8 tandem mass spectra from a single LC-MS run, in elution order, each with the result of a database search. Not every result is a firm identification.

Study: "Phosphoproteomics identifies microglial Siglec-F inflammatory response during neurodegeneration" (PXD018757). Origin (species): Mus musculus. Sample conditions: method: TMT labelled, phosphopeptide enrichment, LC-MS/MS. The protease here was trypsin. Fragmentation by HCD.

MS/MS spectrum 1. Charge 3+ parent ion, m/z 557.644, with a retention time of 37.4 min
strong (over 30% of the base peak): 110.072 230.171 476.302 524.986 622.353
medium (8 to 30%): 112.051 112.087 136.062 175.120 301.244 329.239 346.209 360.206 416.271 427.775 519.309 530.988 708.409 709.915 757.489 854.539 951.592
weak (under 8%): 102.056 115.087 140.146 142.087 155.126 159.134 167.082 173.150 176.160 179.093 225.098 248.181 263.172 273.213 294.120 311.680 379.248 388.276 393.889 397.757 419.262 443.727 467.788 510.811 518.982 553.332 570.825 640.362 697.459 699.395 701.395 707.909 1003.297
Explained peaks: 175.12 y1 +R; 757.49 y4 +PK(tmt)Q; 379.25 y4(2+); 854.54 y5 +P; 427.78 y5(2+); 951.59 y6 +P; 476.30 y6(2+); 329.24 b1 +(tmt)-V; 416.27 b2 +S; 553.33 b3 +H; 419.26 y5-NH3(2+); 467.79 y6-NH3(2+); 510.81 y7-H3PO4(2+); 622.35 b4-H3PO4; 311.68 b4-H3PO4(2+); 360.21 b5-H3PO4(2+); 301.24 a1; 388.28 a2; 524.99 prec-H3PO4(3+); 225.10 SH internal; 110.07 imm(H); 112.09 imm(R-NH3); 230.17 whole tag
Match: (tmt)-VSHS(ph)PPPK(tmt)QR (99%)
PTMs: a TMT 6/10/11-plex tag on the N-terminus, phosphorylation on S4 and a TMT 6/10/11-plex tag on K8

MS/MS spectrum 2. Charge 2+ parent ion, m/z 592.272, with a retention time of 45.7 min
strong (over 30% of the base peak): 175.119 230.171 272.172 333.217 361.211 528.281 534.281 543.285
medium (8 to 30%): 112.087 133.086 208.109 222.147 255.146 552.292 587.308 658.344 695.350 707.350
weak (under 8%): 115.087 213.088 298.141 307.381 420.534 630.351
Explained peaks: 175.12 y1 +R; 272.17 y2 +P; 361.21 b1 +(tmt)-M; 587.31 b3 +PE; 658.34 b4 +A; 255.15 y2-NH3; 333.22 a1; 630.35 a4; 543.29 prec-H3PO4(2+); 298.14 PEA internal; 112.09 imm(R-NH3); 230.17 whole tag
Match: (tmt)-MPEASS(ph)PR (90%); or (tmt)-MPEAS(ph)SPR (5%)
Positional isomers that this scan does not fully resolve.
PTMs: a TMT 6/10/11-plex tag on the N-terminus and phosphorylation on S6

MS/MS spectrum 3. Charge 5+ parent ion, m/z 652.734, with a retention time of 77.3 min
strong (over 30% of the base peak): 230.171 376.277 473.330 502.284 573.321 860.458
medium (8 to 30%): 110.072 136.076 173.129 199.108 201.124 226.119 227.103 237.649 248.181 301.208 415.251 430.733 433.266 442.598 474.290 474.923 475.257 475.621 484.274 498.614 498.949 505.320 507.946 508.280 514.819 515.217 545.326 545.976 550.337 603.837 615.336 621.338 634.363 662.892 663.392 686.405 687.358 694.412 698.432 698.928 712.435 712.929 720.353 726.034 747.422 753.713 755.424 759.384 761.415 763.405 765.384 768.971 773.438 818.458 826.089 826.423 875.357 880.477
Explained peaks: 376.28 y1 +K(tmt); 694.41 y4 +NGF; 880.48 y6 +GE; 621.34 y12(3+); 301.21 b1 +(tmt)-A; 415.25 b2 +N; 502.28 b3 +S; 573.32 b4 +A; 686.41 b5 +L; 773.44 b6 +S; 484.27 b3-H2O; 755.42 b6-H2O; 474.29 a3; 545.33 a4; 110.07 imm(H); 230.17 whole tag
Match: (tmt)-ANSALSLT(ph)DTDHERK(tmt)SDGENGFK(tmt) (30%); or (tmt)-ANSALSLTDTDHERK(tmt)S(ph)DGENGFK(tmt) (30%); or (tmt)-ANSALSLTDT(ph)DHERK(tmt)SDGENGFK(tmt) (25%)
Positional isomers that this scan does not fully resolve.

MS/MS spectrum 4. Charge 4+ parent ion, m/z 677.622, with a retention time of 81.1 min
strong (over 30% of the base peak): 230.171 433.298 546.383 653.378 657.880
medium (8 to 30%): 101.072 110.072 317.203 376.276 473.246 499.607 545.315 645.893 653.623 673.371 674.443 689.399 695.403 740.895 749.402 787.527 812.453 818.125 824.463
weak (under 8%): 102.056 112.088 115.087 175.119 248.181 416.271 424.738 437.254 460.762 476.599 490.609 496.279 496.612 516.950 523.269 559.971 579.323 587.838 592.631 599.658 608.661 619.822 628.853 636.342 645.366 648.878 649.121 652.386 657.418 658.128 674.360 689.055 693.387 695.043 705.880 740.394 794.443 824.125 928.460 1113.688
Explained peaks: 376.28 y1 +K(tmt); 433.30 y2 +G; 546.38 y3 +L; 674.44 y4 +Q; 787.53 y5 +L; 1113.69 y8 +PTQ; 317.20 b1 +(tmt)-S; 416.27 b2 +V; 545.32 b3 +E; 674.36 b4 +E; 473.25 b6(2+) +RD; 579.32 b8(2+) +VI; 636.34 b9(2+) +N; 476.60 b10(3+) +R; 657.42 y4-NH3; 812.45 b5-H2O; 928.46 b6-NH3; 705.88 b10-NH3(2+); 101.07 imm(Q); 102.06 imm(E); 112.09 imm(R-NH3); 230.17 whole tag
Match: (tmt)-SVEERDVINRS(ph)PTQLQLGK(tmt) (90%); or (tmt)-SVEERDVINRSPT(ph)QLQLGK(tmt) (5%)
Positional isomers that this scan does not fully resolve.
PTMs: a TMT 6/10/11-plex tag on the N-terminus, phosphorylation on S11 and a TMT 6/10/11-plex tag on K19

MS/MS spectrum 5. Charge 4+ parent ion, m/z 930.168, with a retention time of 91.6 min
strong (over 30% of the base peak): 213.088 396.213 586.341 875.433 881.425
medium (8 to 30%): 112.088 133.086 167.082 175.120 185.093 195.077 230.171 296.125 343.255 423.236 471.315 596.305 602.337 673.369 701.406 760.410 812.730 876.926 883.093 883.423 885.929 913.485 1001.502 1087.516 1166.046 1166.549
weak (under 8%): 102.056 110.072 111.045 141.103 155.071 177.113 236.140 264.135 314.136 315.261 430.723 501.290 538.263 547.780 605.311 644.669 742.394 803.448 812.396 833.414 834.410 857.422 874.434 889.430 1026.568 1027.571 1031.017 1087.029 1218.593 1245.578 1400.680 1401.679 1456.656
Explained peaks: 175.12 y1 +R; 423.24 y3 +FT; 538.26 y4 +D; 396.21 y6(2+) +PR; 343.26 b1 +(tmt)-L; 471.32 b2 +Q; 586.34 b3 +D; 673.37 b4 +S; 760.41 b5 +S; 875.43 b6 +D; 1087.52 b8 +PD; 1245.58 b10 +TG; 430.72 y7-H3PO4(2+); 547.78 y9-H3PO4(2+); 596.31 y10-H3PO4(2+); 742.39 b5-H2O; 857.42 b6-H2O; 1166.05 b20-H3PO4(2+); 315.26 a1; 185.09 DP-CO internal; 213.09 DP internal; 296.13 PDT-H2O internal; 314.14 PDT internal; 102.06 imm(E); 110.07 imm(H); 112.09 imm(R-NH3); 230.17 whole tag; 1166.55 b20-H3PO4(2+) 13C
Match: (tmt)-LQDSSDPDTGSEEEVSSRLS(ph)PPHS(ph)PRDFTR (65%); or (tmt)-LQDSSDPDTGSEEEVS(ph)SRLSPPHS(ph)PRDFTR (10%); or (tmt)-LQDSSDPDTGSEEEVSS(ph)RLSPPHS(ph)PRDFTR (10%); or (tmt)-LQDSSDPDTGS(ph)EEEVSSRLSPPHS(ph)PRDFTR (10%)
Positional isomers that this scan does not fully resolve.

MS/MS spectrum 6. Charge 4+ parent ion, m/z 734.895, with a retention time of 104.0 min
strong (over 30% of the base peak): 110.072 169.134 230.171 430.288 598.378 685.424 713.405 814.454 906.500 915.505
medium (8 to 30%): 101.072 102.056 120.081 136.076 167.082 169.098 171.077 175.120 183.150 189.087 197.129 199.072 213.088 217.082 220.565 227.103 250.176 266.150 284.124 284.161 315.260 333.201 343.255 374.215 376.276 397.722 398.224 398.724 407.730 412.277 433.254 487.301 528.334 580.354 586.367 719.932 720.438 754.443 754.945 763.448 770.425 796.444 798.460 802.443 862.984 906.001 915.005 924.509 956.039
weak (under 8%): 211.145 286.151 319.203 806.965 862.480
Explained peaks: 175.12 y1 +R; 374.22 y3 +AQ; 487.30 y4 +L; 586.37 y5 +V; 802.44 y7 +SE; 580.35 y8(2+) +K(tmt); 685.42 y10(2+) +PL; 343.26 b1 +(tmt)-I; 430.29 b2 +S; 598.38 b4 +PA; 713.41 b5 +D; 814.45 b6 +T; 286.15 y2-NH3; 719.93 y11-H3PO4(2+); 763.45 y12-H3PO4(2+); 806.97 y13-H3PO4(2+); 915.01 y15-H3PO4(2+); 412.28 b2-H2O; 796.44 b6-H2O; 315.26 a1; 169.10 PA internal; 169.13 PV-CO internal; 183.15 PL-CO internal; 189.09 DT-CO internal; 197.13 PV internal; 199.07 DT-H2O internal; 211.15 PL internal; 217.08 DT internal; 266.15 PVS-H2O internal; 284.12 PAD internal; 284.16 PVS internal; 101.07 imm(Q); 102.06 imm(E); 230.17 whole tag; 720.44 y11-H3PO4(2+) 13C
Match: (tmt)-ISPADTPVSESSS(ph)PLK(tmt)SEVLAQR (95%)
PTMs: a TMT 6/10/11-plex tag on the N-terminus, phosphorylation on S13 and a TMT 6/10/11-plex tag on K16

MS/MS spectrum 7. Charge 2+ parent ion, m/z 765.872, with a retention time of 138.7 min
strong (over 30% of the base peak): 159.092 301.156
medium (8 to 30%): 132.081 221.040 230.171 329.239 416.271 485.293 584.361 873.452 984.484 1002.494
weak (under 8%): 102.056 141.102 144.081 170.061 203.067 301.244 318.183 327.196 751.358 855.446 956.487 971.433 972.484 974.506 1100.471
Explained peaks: 318.18 y2 +WL; 329.24 b1 +(tmt)-V; 416.27 b2 +S; 971.43 b7; 1100.47 b8 +E; 485.29 b3-H3PO4; 584.36 b4-H3PO4; 751.36 b5-H2O; 873.45 b7-H3PO4; 1002.49 b8-H3PO4; 301.24 a1; 203.07 SD internal; 102.06 imm(E); 159.09 imm(W); 230.17 whole tag
Match: (tmt)-VSS(ph)VSSDEIWL (95%)
PTMs: a TMT 6/10/11-plex tag on the N-terminus and phosphorylation on S3

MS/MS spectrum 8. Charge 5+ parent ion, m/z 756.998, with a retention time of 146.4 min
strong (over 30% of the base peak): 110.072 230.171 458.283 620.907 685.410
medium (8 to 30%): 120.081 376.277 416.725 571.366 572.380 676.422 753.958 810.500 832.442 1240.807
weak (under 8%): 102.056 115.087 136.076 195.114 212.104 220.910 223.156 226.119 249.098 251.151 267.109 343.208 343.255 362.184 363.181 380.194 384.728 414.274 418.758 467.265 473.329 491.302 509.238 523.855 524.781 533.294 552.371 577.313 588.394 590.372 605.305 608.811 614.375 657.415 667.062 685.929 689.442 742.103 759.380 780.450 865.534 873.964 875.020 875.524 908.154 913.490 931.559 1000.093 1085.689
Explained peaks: 376.28 y1 +K(tmt); 491.30 y2 +D; 590.37 y3 +V; 689.44 y4 +V; 523.86 y5(2+) +K(tmt); 572.38 y6(2+) +P; 1240.81 y7 +P; 620.91 y7(2+); 414.27 y7(3+); 753.96 y9(2+) +HE; 810.50 y10(2+) +L; 875.02 y11(2+) +E; 931.56 y12(2+) +L; 1000.09 y13(2+) +H; 667.06 y13(3+); 742.10 y15(3+) +PQ; 343.26 b1 +(tmt)-L; 458.28 b2 +D; 571.37 b3 +L; 685.41 b4 +N; 832.44 b5 +M(ox); 676.42 y8-H2O(2+); 657.42 a4; 195.11 PP internal; 212.10 NP internal; 223.16 HL-CO internal; 226.12 PQ internal; 249.10 HE-H2O internal; 251.15 HL internal; 267.11 HE internal; 362.18 HLE-H2O internal; 363.18 PQH internal; 380.19 HLE internal; 509.24 ELHE internal; 552.37 PPK(tmt) internal; 605.31 PQHLE internal; 865.53 PPK(tmt)VVD internal; 102.06 imm(E); 110.07 imm(H); 230.17 whole tag; 875.52 y11(2+) 13C
Match: (tmt)-LDLNM(ox)LS(ph)DSENPQHLELHEPPK(tmt)VVDK(tmt) (70%); or (tmt)-LDLNM(ox)LSDS(ph)ENPQHLELHEPPK(tmt)VVDK(tmt) (30%)
Positional isomers that this scan does not fully resolve.